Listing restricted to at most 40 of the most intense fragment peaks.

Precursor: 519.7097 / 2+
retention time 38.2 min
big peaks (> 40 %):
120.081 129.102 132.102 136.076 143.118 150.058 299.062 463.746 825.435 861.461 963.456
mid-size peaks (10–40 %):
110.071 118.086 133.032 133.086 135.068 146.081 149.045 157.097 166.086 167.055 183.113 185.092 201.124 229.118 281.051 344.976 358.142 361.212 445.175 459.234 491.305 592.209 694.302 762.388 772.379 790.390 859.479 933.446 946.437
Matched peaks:
- y1, 132.102
- b2, 185.092
- b4, 445.175
- b5, 592.209
- a2, 157.097
Ranking:
1. SPMEM(ox)EDAL, 85%
Modified residues: oxidation on M5
Theoretical neutral mass: 1037.4045 Da
Mass error: +0.3 ppm
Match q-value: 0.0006
Taxon: Homo sapiens

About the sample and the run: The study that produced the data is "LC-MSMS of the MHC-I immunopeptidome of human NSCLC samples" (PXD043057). The material is from Homo sapiens. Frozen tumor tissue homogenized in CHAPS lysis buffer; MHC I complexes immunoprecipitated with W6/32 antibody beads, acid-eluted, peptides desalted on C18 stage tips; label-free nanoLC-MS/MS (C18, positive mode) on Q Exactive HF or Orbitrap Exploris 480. The sample: material: lung tumor tissue; clinical group: non-small cell lung carcinoma; extract: MHC class I immunoprecipitation (W6/32), eluted peptides. Undigested sample; no protease applied.